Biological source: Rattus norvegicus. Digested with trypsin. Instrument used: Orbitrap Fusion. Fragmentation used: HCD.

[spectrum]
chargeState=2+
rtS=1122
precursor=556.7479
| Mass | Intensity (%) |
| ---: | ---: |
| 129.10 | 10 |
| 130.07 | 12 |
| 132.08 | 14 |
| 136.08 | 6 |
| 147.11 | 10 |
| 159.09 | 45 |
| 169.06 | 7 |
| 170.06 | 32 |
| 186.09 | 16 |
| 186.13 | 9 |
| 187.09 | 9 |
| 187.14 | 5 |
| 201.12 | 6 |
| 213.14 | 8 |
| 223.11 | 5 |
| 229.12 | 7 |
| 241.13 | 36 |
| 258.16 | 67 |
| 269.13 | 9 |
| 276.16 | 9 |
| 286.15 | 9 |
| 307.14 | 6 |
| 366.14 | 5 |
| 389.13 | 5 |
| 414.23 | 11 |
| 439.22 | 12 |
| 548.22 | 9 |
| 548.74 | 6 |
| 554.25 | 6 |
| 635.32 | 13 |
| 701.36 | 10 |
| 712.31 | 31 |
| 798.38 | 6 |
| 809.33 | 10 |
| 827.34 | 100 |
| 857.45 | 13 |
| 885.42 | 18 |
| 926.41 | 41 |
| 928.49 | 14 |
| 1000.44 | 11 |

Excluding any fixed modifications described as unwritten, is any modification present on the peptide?
Negative.

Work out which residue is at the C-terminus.
That is lysine (K).

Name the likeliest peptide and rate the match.
WVDGTDYEK
Estimated probability: 0.99

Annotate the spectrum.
{"827.34": "y7", "258.16": "a2", "159.09": "W immonium", "926.41": "y8", "712.31": "y6", "439.22": "y3", "129.10": "y1-H2O", "147.11": "y1", "809.33": "y7-H2O", "286.15": "b2", "276.16": "y2", "136.08": "Y immonium", "554.25": "y4", "389.13": "internal-DGTD"}

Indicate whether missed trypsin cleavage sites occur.
Missed sites: 0.

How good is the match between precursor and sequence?
That is an error of -0.9 ppm, since the calculated m/z is 556.7484.